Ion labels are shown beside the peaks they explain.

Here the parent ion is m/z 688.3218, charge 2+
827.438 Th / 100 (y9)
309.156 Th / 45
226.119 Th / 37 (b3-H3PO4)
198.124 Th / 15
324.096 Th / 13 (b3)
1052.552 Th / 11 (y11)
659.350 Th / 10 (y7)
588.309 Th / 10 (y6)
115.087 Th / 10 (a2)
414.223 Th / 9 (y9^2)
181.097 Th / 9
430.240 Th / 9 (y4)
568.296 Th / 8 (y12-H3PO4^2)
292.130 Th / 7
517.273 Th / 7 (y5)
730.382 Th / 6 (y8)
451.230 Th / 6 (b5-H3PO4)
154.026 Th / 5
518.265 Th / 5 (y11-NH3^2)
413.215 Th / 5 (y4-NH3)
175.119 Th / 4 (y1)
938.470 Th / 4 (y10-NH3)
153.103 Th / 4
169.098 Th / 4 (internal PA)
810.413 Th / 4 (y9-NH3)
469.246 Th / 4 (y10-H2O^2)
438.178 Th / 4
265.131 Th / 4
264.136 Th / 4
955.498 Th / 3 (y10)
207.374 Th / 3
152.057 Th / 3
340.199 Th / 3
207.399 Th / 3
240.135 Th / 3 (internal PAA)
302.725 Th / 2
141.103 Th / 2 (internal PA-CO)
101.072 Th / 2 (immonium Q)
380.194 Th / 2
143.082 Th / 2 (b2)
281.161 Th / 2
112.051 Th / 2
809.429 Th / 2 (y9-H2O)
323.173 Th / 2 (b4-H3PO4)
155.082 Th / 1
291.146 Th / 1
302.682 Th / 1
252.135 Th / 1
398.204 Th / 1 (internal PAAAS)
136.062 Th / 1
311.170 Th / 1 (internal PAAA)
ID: AAT[Phospho]PQPAAASPASR
Probability correct: 0.99
Molecular formula: C54H91N18O22P
Calculated mass: 1374.6293 Da
Precursor error: -0.2 ppm
Matched intensity: 70%
Bond coverage: 10 of 13
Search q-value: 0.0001
Protein match: Ser/Thr protein phosphatase (NCU09861, V5IL20)
Protein positions: 486-499
Taxon: Neurospora crassa
Precursor neutral mass: 1374.629 Da

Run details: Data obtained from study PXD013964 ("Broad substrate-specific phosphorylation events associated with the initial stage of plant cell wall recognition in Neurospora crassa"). Sample species: Neurospora crassa. The sample: strain: FGSC 2489; genotype: wild type; medium: Vogel's salts, pre-grown on 2% sucrose; treatment: D-xylose; dose: 2 mM; time: 2 minute; extract: IMAC phosphopeptide enrichment. Proteolysis: trypsin. The measurements were made on Q Exactive.